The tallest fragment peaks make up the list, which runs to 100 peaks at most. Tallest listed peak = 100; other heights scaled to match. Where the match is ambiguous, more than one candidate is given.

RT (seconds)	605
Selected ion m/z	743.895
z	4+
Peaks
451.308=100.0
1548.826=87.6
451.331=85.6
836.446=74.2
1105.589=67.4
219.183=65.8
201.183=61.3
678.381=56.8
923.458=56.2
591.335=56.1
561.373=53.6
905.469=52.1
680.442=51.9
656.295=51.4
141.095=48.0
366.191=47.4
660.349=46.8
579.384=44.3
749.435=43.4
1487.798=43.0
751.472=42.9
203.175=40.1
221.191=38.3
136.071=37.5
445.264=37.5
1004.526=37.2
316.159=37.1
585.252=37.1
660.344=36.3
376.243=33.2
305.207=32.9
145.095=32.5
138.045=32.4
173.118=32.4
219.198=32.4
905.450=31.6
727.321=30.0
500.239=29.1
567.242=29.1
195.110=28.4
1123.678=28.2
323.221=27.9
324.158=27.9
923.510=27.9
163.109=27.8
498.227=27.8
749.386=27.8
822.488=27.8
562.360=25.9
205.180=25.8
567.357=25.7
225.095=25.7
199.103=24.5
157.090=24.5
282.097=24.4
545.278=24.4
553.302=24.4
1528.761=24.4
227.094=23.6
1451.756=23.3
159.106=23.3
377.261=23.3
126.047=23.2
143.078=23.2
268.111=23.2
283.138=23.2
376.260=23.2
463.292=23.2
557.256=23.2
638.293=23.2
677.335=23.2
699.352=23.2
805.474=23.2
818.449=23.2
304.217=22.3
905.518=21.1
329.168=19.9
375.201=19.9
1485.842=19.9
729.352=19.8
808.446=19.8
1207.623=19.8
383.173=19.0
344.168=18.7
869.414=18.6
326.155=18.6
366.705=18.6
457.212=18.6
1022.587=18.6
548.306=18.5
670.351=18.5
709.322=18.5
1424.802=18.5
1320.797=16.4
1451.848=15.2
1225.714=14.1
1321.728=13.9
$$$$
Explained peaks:
m/z 1548.826: y13
m/z 836.446: b6
m/z 1105.589: b9-H2O
m/z 678.381: b4
m/z 923.458: b7
m/z 591.335: b3
m/z 905.469: b7-H2O
m/z 660.349: b4-H2O
m/z 579.384: y2
m/z 751.472: y4
m/z 445.264: b2-H2O
m/z 1004.526: b8-H2O
m/z 585.252: PPESSS internal
m/z 376.243: b1
m/z 324.158: PPE internal
m/z 822.488: y5
m/z 562.360: y2-NH3
m/z 1451.756: y12
m/z 805.474: y5-NH3
m/z 808.446: a6
Proposed peptides:
1) [iTRAQ8plex]-ASQSASSVTVDSPPESSSAAAATQK[iTRAQ8plex] (fairly high)
Calculated monoisotopic mass: 2971.5196 Da; Organism: Arachis hypogaea; Residues the ladder does not order: S2-Q3, A5-S6, V8-S12, P14-A20, A22-T23, Q24-K25

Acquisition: organism=Arachis hypogaea. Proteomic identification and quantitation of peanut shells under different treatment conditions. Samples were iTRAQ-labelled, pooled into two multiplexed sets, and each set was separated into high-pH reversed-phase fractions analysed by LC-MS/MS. Conditions of this sample: run type: fraction series; material: shell; extract: high-pH reversed-phase peptide fraction; itraq channels: mixed treatment conditions. Proteolysis: trypsin. Spectrometer: TripleTOF 5600.